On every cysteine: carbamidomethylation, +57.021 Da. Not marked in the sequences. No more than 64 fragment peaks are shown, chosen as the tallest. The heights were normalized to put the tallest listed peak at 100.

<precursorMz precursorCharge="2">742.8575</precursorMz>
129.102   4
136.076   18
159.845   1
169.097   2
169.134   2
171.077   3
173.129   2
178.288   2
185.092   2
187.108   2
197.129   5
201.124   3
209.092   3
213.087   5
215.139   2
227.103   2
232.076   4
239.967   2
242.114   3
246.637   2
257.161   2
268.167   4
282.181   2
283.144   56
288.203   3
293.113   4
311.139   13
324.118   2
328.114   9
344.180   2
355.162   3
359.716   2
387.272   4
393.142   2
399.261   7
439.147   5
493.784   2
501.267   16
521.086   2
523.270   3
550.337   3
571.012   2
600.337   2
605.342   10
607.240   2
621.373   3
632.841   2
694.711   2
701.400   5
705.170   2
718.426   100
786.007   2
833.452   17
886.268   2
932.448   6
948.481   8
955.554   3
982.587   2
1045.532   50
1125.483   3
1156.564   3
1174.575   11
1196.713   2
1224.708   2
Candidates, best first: {"FYEPDDPAYVRL": "confident, 99%"}
Mods: none
Chemical formula: C70H97N15O21
Monoisotopic mass: 1483.6983 Da
Error: +1.4 ppm
Matched intensity: 72%
Cleavages seen: 9 of 11
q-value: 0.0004
Protein match: Mitochondrial Ribosomal Protein, Small (mrps-22, Q9U3Q0)
Location: 208-219
Taxon: Caenorhabditis elegans
Measured neutral mass: 1483.700 Da
Order not fixed by the main ion series: F1-Y2, R11-L12
Peak assignments: 718.426 (y6), 283.144 (a2), 1045.532 (y9), 136.076 (Y immonium), 833.452 (y7), 311.139 (b2), 1174.575 (y10), 328.114 (internal-PDD), 948.481 (y8), 213.087 (internal-PD), 701.400 (y6-NH3), 293.113 (internal-YE), 387.272 (y3), 550.337 (y4), 523.270 (y9++), 1156.564 (y10-H2O), 621.373 (y5), 288.203 (y2), 209.092 (internal-EP-H2O), 359.716 (y6++), 169.097 (internal-PA), 185.092 (internal-PD-CO), 227.103 (internal-EP)

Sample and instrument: This sample is of Caenorhabditis elegans origin. Conditions of this sample: strain: syp-4::ha(ie29); gfp::cosa-1(meIs8); genotype: HA-tagged SYP-4, GFP-tagged COSA-1; material: meiotic nuclei from germline; time: young adult (48 hours after L1); medium: peptone-enriched nematode growth medium with E. coli OP50; treatment: bait: anti-HA antibody (SYP-4::HA); extract: anti-HA immunoprecipitation, in-gel digestion. enzyme=chymotrypsin.